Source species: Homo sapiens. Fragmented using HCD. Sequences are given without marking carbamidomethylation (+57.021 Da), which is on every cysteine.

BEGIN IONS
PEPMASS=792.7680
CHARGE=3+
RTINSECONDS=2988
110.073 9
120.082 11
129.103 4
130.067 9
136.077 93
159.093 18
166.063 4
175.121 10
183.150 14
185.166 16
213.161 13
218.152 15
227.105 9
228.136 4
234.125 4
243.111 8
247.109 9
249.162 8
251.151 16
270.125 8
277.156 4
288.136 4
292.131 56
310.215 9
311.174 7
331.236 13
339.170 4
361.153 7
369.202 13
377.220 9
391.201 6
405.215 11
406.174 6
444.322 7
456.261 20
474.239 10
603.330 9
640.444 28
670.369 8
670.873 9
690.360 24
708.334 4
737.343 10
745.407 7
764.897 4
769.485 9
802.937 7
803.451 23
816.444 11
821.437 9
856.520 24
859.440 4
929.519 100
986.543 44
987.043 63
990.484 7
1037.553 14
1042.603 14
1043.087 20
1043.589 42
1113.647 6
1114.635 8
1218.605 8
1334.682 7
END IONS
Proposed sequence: GAYLNPRPPAPEAWSEPVLLAK (confidence 99%)
Modifications: none | Precursor error: +7.7 ppm | Taxon: Homo sapiens
Marked peaks:
- 129.10: y1-H2O+
- 136.08: imm Y
- 159.09: imm W
- 185.17: internal VL-CO
- 213.16: internal VL
- 218.15: y2+
- 227.11: internal PE
- 228.14: internal LN
- 249.16: internal YL-CO
- 277.16: internal YL
- 292.13: b3+
- 310.22: internal PVL
- 331.24: y3+
- 377.22: a4+
- 391.20: internal YLN
- 405.22: b4+
- 444.32: y4+
- 640.44: y6+
- 670.37: y12++
- 670.87: y12++ isotope
- 745.41: y14-H2O++
- 769.49: y7+
- 802.94: y15++
- 856.52: y8+
- 929.52: y17++
- 986.54: y18++
- 987.04: y18++ isotope
- 1037.55: b10+
- 1042.60: y9+
- 1043.09: y19++
- 1043.59: y19++ isotope
- 1113.65: y10+
- 1334.68: b13+